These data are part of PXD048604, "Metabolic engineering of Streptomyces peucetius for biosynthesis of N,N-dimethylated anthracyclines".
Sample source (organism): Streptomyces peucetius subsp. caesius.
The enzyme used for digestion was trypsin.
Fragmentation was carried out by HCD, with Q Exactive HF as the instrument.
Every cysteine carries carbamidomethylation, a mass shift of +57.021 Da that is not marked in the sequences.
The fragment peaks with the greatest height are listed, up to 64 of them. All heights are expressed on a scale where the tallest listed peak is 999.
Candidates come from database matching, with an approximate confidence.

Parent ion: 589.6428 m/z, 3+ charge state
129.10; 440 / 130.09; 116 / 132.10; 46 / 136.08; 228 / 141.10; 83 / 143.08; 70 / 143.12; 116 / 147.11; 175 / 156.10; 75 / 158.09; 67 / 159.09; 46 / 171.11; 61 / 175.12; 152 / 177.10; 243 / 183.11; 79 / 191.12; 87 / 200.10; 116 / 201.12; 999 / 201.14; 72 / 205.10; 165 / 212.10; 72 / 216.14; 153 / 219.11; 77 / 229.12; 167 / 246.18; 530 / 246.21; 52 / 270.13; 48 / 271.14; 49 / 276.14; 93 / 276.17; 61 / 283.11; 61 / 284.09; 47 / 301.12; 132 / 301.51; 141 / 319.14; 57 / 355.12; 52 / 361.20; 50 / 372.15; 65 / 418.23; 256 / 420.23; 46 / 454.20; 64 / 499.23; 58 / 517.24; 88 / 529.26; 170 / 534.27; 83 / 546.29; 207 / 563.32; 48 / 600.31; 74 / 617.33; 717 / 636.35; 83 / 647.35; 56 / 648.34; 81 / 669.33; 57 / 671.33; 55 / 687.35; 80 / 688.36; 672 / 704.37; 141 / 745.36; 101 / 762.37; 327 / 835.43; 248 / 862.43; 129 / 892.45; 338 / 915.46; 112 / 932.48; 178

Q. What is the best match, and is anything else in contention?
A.
1) DISKGFNLGFAAQGDVK, probability 0.99

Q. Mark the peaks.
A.
- y1, 147.11
- y2, 246.18
- y3, 361.20
- y4, 418.23
- y5, 546.29
- y6, 617.33
- y7, 688.36
- y8, 835.43
- y9, 892.45
- b2, 229.12
- b6, 648.34
- b7, 762.37
- b9, 932.48
- y1-H2O, 129.10
- y1-NH3, 130.09
- y5-NH3, 529.26
- y7-NH3, 671.33
- b7-NH3, 745.36
- b9-NH3, 915.46
- a2, 201.12
- internal-AA, 143.08
- internal-LG-CO, 143.12
- internal-LG, 171.11
- internal-GF-CO, 177.10
- internal-FA-CO, 191.12
- internal-AQ, 200.10
- internal-GF, 205.10
- internal-SK, 216.14
- internal-FA, 219.11
- internal-AAQ, 271.14
- internal-GFA, 276.14
- internal-QGD, 301.12
- internal-GFN, 319.14
- internal-AQGD, 372.15